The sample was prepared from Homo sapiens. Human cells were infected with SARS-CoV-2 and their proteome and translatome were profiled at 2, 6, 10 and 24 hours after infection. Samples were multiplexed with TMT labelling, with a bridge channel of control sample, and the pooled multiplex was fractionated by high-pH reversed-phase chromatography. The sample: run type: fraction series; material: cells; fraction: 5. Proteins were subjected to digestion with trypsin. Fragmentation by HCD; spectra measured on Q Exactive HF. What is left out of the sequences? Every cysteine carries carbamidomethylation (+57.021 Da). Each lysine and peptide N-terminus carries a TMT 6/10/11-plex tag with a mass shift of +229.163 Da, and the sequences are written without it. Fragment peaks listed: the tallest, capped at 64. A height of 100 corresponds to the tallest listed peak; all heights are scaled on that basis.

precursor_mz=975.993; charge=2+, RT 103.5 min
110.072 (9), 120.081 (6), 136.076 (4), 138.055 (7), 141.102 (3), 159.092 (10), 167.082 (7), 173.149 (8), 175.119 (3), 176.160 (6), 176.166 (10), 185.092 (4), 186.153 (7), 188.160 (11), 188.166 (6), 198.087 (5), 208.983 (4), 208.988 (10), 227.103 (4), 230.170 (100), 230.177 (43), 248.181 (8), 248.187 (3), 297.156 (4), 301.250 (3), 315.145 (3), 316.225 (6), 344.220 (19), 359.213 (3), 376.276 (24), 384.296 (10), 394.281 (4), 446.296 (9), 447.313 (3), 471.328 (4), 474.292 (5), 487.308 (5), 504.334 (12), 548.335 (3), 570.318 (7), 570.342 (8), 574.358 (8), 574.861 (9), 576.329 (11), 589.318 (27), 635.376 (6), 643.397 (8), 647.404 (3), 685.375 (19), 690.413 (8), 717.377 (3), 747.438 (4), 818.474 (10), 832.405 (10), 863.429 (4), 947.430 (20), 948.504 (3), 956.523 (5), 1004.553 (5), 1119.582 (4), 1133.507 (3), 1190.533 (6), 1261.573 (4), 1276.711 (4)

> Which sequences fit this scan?
* PFDQDDWGAWQK (confident)

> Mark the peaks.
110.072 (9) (n/a), 120.081 (6) (imm. F), 136.076 (4) (n/a), 138.055 (7) (n/a), 141.102 (3) (n/a), 159.092 (10) (imm. W), 167.082 (7) (n/a), 173.149 (8) (n/a), 175.119 (3) (n/a), 176.160 (6) (n/a), 176.166 (10) (n/a), 185.092 (4) (n/a), 186.153 (7) (n/a), 188.160 (11) (n/a), 188.166 (6) (n/a), 198.087 (5) (n/a), 208.983 (4) (n/a), 208.988 (10) (n/a), 227.103 (4) (n/a), 230.170 (100) (tag ion), 230.177 (43) (n/a), 248.181 (8) (n/a), 248.187 (3) (n/a), 297.156 (4) (n/a), 301.250 (3) (n/a), 315.145 (3) (int WGA), 316.225 (6) (n/a), 344.220 (19) (n/a), 359.213 (3) (n/a), 376.276 (24) (y1), 384.296 (10) (n/a), 394.281 (4) (n/a), 446.296 (9) (a2), 447.313 (3) (n/a), 471.328 (4) (n/a), 474.292 (5) (b2), 487.308 (5) (y2-NH3), 504.334 (12) (y2), 548.335 (3) (n/a), 570.318 (7) (n/a), 570.342 (8) (n/a), 574.358 (8) (n/a), 574.861 (9) (n/a), 576.329 (11) (n/a), 589.318 (27) (b3), 635.376 (6) (n/a), 643.397 (8) (n/a), 647.404 (3) (n/a), 685.375 (19) (n/a), 690.413 (8) (y3), 717.377 (3) (b4), 747.438 (4) (n/a), 818.474 (10) (y5), 832.405 (10) (b5), 863.429 (4) (n/a), 947.430 (20) (b6), 948.504 (3) (n/a), 956.523 (5) (n/a), 1004.553 (5) (y6), 1119.582 (4) (y7), 1133.507 (3) (b7), 1190.533 (6) (b8), 1261.573 (4) (b9), 1276.711 (4) (n/a)

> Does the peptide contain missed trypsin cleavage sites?
The peptide contains none.

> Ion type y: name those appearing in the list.
y1, y2, y3, y5, y6 and y7.

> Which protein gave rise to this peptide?
Alpha-enolase (ENO1, P06733), residues 295 to 306.